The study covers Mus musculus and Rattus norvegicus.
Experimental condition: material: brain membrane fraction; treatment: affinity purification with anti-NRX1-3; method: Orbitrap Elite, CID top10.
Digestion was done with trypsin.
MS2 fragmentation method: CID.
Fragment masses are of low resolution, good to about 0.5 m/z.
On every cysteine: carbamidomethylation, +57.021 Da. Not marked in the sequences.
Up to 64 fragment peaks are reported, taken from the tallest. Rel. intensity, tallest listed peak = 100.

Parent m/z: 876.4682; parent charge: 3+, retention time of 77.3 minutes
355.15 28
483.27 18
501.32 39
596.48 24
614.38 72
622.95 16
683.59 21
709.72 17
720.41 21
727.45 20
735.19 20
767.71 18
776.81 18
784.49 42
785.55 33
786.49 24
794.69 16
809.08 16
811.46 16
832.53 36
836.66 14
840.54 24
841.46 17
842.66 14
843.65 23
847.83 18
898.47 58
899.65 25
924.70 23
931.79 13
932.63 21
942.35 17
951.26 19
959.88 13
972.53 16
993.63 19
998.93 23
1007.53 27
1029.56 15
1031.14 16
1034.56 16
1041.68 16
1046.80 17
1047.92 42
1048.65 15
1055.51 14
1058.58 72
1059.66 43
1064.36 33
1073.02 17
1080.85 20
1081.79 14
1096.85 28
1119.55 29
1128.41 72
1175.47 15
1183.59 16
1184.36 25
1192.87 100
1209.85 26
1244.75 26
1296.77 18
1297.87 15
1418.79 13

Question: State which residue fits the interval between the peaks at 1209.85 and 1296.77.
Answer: That is a gap of 86.92, so it matches serine (S) (residue mass 87.03).

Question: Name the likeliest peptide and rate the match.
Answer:
#1 KAGLILSQLGDLSSWCNGLLQEPK (0.99)

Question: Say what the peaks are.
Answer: 483.27 y4-H2O or b5, 501.32 y4, 596.48 b6, 614.38 y5, 622.95 y10 2+, 683.59 b7 or b14-H2O 2+, 727.45 y6, 784.49 y7, 811.46 b8, 843.65 y15-H2O 2+, 898.47 y8, 899.65 y8 isotope, 924.70 b9, 951.26 b18 2+, 1007.53 b19 2+ or y18-H2O 2+, 1058.58 y9, 1059.66 y9 isotope, 1064.36 b20 2+, 1073.02 y19 2+, 1128.41 b21 2+, 1192.87 b22 2+, 1209.85 b12, 1244.75 y10, 1296.77 b13, 1297.87 b13 isotope, 1418.79 y12